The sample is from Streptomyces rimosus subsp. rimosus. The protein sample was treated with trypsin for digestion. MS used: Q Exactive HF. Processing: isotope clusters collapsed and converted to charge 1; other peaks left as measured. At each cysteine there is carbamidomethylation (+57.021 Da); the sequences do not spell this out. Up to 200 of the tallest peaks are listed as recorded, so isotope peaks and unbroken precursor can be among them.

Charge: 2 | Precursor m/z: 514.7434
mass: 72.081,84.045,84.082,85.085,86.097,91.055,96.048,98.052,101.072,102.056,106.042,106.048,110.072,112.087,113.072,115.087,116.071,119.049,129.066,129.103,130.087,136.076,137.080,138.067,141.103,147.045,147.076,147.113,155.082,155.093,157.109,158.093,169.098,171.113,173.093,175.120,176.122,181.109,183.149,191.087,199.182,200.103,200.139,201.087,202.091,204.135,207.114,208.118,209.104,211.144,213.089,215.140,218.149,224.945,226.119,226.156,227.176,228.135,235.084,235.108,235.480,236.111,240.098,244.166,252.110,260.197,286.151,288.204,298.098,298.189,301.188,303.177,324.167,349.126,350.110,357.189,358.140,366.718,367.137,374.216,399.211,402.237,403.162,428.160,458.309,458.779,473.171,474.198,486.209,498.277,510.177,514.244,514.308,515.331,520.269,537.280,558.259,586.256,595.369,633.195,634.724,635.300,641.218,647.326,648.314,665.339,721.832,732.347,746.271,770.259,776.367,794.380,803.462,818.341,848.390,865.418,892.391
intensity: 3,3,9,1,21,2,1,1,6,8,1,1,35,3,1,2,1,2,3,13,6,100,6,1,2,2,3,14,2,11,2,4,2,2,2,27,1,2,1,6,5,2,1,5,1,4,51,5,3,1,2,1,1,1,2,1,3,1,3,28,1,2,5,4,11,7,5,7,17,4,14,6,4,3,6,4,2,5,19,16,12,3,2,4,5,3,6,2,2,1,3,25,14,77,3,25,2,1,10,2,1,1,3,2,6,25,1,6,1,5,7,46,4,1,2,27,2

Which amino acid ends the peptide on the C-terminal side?
R, arginine.

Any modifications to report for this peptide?
Negative.

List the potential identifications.
YAEQYAQR
How sure: 0.99

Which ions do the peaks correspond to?
imm. E-H2O at 84.045, imm. Q at 101.072, imm. E at 102.056, imm. R-NH3 at 112.087, imm. Y at 136.076, imm. Y 13C at 137.080, y1-H2O at 157.109, y1-NH3 at 158.093, internal AE-CO at 173.093, y1 at 175.120, y1 13C at 176.122, internal AQ at 200.103, internal AE at 201.087, internal AE 13C at 202.091, a2 at 207.114, a2 13C at 208.118, b2 at 235.108, b2 13C at 236.111, y2-NH3 at 286.151, y2 at 303.177, y3-NH3 at 357.189, y3 at 374.216, b4-H2O at 474.198, y4 at 537.280, y5-NH3 at 648.314, y5 at 665.339, y6-H2O at 776.367, y6 at 794.380, y7-NH3 at 848.390, y7 at 865.418

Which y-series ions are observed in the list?
y1, y2, y3, y4, y5, y6 and y7.

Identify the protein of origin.
Succinyl-diaminopimelate desuccinylase (dapE5, A0ABY3ZD73), residues 448 to 455.